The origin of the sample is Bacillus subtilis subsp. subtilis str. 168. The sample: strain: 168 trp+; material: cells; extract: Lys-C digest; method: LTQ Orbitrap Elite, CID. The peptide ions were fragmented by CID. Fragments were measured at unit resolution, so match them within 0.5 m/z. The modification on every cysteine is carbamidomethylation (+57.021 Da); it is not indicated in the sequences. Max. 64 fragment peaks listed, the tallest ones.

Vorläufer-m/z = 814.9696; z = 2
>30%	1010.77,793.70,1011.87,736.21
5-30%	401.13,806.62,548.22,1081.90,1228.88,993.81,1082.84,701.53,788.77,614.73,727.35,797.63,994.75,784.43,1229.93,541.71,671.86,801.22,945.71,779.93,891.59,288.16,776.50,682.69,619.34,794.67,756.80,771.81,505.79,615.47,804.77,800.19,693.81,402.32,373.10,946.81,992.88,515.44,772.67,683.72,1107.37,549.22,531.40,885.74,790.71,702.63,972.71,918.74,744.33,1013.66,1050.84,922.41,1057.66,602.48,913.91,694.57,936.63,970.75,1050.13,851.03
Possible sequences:
1. (+43.01)-DEIFAPVLSVIRVK (prob. 80%)
2. none of these (prob. 20%)
Ion assignments: 1010.77 (y9), 1011.87 (y9 13C), 736.21 (y13++), 401.13 (b3), 548.22 (b4), 1081.90 (y10), 1228.88 (y11), 993.81 (y9-NH3), 1082.84 (y10 13C), 701.53 (y6), 614.73 (y5 or y11++), 797.63 (y7-NH3 or b7-H2O), 994.75 (y9-NH3 13C), 1229.93 (y11 13C), 541.71 (y10++), 671.86 (y12++), 288.16 (b2), 619.34 (b5), 992.88 (y9-H2O), 515.44 (y4), 549.22 (b4 13C), 702.63 (y6 13C)